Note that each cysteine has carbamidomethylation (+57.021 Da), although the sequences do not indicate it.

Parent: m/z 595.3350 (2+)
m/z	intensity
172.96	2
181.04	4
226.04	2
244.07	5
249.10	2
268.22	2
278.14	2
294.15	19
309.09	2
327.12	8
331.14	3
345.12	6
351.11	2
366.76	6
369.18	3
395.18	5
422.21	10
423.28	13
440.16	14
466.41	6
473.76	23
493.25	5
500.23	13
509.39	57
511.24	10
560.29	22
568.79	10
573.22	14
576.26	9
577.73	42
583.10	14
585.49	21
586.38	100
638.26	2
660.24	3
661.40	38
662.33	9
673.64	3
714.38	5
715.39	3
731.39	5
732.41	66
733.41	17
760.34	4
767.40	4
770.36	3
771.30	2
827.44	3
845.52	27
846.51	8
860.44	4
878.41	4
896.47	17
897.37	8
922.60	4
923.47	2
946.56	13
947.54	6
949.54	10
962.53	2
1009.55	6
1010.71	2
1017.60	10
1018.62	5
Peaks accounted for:
  181.04 y1
  294.15 y2
  423.28 y3
  560.29 y4
  661.40 y5
  732.41 y6
  366.76 y6²⁺
  845.52 y7
  946.56 y8
  473.76 y8²⁺
  1017.60 y9
  509.39 y9²⁺
  172.96 b2
  244.07 b3
  345.12 b4
  767.40 b8
  896.47 b9
  1009.55 b10
  714.38 y6-H2O
  827.44 y7-H2O
  226.04 b3-H2O
  327.12 b4-H2O
  511.24 b6-H2O
  878.41 b9-H2O
  586.38 parent-H2O²⁺
  662.33 y5 13C
  733.41 y6 13C
  846.51 y7 13C
  897.37 b9 13C
  947.54 y8 13C
  1010.71 b10 13C
  1018.62 y9 13C
Likeliest peptide: TAATLATHELR(+6)
Chance of being right: 0.99
Other contenders: none
Elemental formula: C44[13C]6H86N16O17
Theoretical neutral mass: 1188.6558 Da
Explained intensity: 70%

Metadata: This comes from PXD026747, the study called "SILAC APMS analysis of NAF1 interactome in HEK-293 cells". The sample material stems from Homo sapiens. Affinity purification of GFP-tagged H/ACA RNP proteins (NAF1, NHP2, GAR1) from inducible HEK293 cells with SILAC labelling against control cells without the tagged protein. The aim is to map the interactome and the assembly intermediates of box H/ACA RNPs. Conditions of this sample: strain: Flp-In T-REx 293; material: cells; time: 3 h induction. Protease used: trypsin. Instrument for these spectra: LTQ Orbitrap Elite. Fragment m/z values are accurate only to about 0.5.